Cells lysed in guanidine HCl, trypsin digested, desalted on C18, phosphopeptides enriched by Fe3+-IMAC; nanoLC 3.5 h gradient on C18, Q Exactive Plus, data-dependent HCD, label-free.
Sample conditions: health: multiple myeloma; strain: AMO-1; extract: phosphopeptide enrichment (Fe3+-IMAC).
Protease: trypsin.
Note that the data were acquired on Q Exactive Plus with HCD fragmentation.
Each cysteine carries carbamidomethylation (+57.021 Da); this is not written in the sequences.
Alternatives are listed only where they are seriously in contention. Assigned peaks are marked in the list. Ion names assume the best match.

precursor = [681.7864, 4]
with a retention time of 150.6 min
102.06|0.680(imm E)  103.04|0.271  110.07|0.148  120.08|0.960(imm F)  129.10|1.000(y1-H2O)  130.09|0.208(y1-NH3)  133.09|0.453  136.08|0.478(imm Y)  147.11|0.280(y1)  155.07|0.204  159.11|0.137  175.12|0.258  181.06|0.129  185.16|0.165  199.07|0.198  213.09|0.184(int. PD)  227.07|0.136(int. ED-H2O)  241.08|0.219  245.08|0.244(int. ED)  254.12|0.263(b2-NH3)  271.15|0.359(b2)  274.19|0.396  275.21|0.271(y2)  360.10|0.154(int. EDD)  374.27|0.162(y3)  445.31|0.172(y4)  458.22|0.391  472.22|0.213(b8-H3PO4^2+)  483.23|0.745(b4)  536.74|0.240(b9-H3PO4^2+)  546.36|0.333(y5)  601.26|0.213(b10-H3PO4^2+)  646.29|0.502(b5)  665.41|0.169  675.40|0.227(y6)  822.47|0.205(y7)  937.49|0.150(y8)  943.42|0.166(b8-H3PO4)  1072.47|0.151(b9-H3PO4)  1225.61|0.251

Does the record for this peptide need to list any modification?
Yes. Modification(s): phosphorylation on S7.

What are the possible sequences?
NRPDYVS[+79.9663]EEEEDDEDFETAVKK
Chance of being right: 0.99